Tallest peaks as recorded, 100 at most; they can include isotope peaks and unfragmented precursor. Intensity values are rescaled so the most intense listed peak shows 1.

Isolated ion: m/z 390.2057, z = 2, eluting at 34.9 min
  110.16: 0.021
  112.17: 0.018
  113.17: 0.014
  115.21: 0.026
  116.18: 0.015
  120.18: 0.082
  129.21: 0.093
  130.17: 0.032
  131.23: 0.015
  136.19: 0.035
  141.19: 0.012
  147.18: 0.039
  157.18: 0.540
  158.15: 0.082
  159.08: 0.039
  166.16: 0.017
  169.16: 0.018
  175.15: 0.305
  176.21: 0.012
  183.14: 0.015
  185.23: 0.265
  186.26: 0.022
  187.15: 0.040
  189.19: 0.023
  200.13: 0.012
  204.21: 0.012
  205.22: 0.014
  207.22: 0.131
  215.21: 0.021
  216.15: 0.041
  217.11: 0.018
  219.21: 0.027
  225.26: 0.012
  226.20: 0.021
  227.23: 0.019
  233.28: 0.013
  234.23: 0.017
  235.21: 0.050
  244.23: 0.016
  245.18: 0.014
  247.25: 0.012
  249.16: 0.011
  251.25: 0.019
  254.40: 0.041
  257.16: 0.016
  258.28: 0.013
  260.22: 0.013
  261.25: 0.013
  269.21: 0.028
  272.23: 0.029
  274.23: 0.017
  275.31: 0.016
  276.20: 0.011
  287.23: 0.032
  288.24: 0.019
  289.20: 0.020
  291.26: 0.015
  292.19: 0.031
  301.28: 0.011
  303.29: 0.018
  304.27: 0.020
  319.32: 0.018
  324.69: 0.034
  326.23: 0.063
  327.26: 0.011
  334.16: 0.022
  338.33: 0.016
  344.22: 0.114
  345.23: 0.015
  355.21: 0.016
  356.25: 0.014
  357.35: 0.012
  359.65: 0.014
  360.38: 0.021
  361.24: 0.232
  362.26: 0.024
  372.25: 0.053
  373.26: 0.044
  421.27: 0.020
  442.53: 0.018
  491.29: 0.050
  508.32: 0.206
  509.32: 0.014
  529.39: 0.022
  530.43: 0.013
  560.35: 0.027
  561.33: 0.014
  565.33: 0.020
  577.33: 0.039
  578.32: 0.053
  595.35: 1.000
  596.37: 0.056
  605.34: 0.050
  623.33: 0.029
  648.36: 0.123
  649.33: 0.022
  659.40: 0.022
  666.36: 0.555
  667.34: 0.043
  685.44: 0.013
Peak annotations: 175.15 [y1 +R], 361.24 [y3 +GE], 508.32 [y4 +F], 595.35 [y5 +S], 666.36 [y6 +A], 185.23 [b2 +LA], 272.23 [b3 +S], 605.34 [b6 +FGE], 287.23 [y2-NH3], 344.22 [y3-NH3], 491.29 [y4-NH3], 578.32 [y5-NH3], 648.36 [y6-H2O], 157.18 [a2 or y1-H2O], 120.18 [imm. F], 362.26 [y3 13C], 509.32 [y4 13C], 596.37 [y5 13C], 667.34 [y6 13C]
Match: LASFGER, almost certain
Molecular formula: C34H54N10O11
Matched intensity: 66%
Neutral mass: 778.397 Da
Order not fixed by the main ion series: G5-E6

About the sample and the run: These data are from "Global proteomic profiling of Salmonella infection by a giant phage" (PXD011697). The sample was taken from Salmonella phage SPN3US. Sample details: material: cells; medium: M9CA medium with glucose. Digest: trypsin. Acquisition instrument: Orbitrap Fusion Lumos. MS2 resolution: low (0.5 m/z tolerance).